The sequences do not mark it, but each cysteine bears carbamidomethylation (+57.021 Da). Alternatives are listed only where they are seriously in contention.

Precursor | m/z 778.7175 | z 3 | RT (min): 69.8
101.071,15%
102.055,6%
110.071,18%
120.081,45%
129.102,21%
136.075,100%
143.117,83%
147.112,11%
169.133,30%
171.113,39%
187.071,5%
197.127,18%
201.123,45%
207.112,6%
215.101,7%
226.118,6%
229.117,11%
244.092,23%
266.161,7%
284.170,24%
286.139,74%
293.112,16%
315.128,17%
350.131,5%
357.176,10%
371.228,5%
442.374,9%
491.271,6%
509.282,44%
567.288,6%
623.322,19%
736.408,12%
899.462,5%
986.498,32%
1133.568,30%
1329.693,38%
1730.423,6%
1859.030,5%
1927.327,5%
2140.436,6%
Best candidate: AVDIQDAYEPVFSYLNPQHK
ID confidence: 99%
Modified residues: none | Molecular formula: C107H156N26O33 | Mass error: -0.9 ppm | Explained intensity: 95% | Backbone bonds with an ion: 11 of 19 | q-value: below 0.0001 | Protein match: Phosphoenolpyruvate-protein phosphotransferase (HMPREF9195_00301, A0AA87NU77) | Residues the ladder does not order: A1-V2, I4-E9, P10-V11, P17-Q18
Fragment assignments:
101.071,15% <immonium Q>
102.055,6% <immonium E>
110.071,18% <immonium H>
120.081,45% <immonium F>
129.102,21% <y1-H2O>
136.075,100% <immonium Y>
143.117,83% <a2>
147.112,11% <y1>
169.133,30% <PV-CO internal>
171.113,39% <b2>
187.071,5% <DA internal>
197.127,18% <PV internal>
201.123,45% <DI-CO internal>
207.112,6% <unassigned>
215.101,7% <VD internal>
226.118,6% <PQ internal>
229.117,11% <DI internal>
244.092,23% <QD internal>
266.161,7% <y2-H2O>
284.170,24% <y2>
286.139,74% <b3>
293.112,16% <YE internal>
315.128,17% <QDA internal>
350.131,5% <DAY internal>
357.176,10% <DIQ internal>
371.228,5% <unassigned>
442.374,9% <unassigned>
491.271,6% <y4-H2O>
509.282,44% <y4>
567.288,6% <y9^2>
623.322,19% <y5>
736.408,12% <y6>
899.462,5% <y7>
986.498,32% <y8>
1133.568,30% <y9>
1329.693,38% <y11>
1730.423,6% <unassigned>
1859.030,5% <unassigned>
1927.327,5% <unassigned>
2140.436,6% <unassigned>

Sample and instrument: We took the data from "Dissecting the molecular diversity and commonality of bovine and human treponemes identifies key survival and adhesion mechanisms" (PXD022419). For digestion, trypsin was used. For these measurements the instrument was Q Exactive.